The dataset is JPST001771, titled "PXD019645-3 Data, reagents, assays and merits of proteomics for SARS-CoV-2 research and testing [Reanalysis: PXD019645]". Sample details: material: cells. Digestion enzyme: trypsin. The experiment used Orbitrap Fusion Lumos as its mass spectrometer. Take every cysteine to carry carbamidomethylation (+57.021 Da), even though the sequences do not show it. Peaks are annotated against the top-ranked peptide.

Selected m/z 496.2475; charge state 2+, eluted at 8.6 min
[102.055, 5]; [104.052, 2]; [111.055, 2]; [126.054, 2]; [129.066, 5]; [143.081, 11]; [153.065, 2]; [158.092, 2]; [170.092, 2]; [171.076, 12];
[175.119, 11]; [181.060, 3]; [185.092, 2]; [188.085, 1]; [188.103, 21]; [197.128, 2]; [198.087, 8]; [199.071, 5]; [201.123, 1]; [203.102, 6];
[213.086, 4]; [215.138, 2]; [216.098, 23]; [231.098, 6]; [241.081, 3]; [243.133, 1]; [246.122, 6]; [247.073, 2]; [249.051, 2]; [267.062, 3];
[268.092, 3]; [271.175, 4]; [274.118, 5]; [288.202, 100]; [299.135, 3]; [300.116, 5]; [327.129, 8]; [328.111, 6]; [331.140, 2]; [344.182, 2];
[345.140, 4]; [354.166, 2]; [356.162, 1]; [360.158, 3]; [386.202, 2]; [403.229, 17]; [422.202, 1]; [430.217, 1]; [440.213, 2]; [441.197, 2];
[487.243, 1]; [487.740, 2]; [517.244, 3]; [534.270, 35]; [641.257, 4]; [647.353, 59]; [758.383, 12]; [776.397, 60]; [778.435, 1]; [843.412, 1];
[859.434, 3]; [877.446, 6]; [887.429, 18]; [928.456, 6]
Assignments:
y1 +R: 175.119
y2 +L: 288.202
y3 +D: 403.229
y4 +M: 534.270
y5 +L: 647.353
y6 +E: 776.397
y7 +T: 877.446
b2 +NT: 216.098
b3 +E: 345.140
y1-NH3: 158.092
y2-NH3: 271.175
y3-NH3: 386.202
y4-NH3: 517.244
y6-H2O: 758.383
y7-H2O: 859.434
y7-H2O++: 430.217
b2-H2O: 198.087
b2-NH3: 199.071
b3-H2O: 327.129
b3-NH3: 328.111
b4-H2O: 440.213
b4-NH3: 441.197
a2: 188.103
p-H2O++: 487.243
int(TE-CO): 203.102
int(TE-H2O): 213.086
int(EL-CO): 215.138
int(TE): 231.098
int(EL): 243.133
int(MD): 247.073
int(TEL): 344.182
int(LMD): 360.158
Imm-E: 102.055
Imm-M: 104.052
Potential peptides:
#1 NTELMDLR - 0.99
Mods: none | Molecular formula: C40H70N12O15S | Calculated mass: 990.4804 Da | Precursor error: +0.0 ppm | Share of listed intensity explained: 79% | Cleavages seen: 7 of 7 | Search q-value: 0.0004 | Measured neutral mass: 990.480 Da | Order taken from the database: none